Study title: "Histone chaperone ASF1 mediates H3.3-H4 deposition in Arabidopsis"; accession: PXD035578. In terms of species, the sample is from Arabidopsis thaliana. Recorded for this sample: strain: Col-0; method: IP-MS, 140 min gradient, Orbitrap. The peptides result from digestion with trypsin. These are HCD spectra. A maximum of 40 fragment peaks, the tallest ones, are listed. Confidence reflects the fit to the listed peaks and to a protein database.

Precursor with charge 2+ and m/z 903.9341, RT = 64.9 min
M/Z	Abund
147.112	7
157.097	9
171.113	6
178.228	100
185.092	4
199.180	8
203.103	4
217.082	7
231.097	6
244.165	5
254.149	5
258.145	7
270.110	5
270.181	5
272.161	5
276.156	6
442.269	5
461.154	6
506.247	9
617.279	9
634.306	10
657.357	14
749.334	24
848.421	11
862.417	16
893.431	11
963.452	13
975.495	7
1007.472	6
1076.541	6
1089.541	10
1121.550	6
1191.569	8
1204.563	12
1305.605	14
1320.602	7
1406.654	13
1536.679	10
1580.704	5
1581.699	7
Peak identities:
y1: 147.112
y2: 276.156
y4: 506.247
y5: 634.306
y6: 749.334
y7: 862.417
y8: 975.495
y9: 1089.541
y10: 1204.563
y11: 1305.605
y12: 1406.654
b2: 171.113
b3: 272.161
y2-H2O: 258.145
y5-NH3: 617.279
b3-H2O: 254.149
a3: 244.165
Peptide call: IGTETTDNLLDQTEEK [confident, 99%]
Formula: C74H123N19O33
Matched intensity: 38%
Neutral mass: 1805.854 Da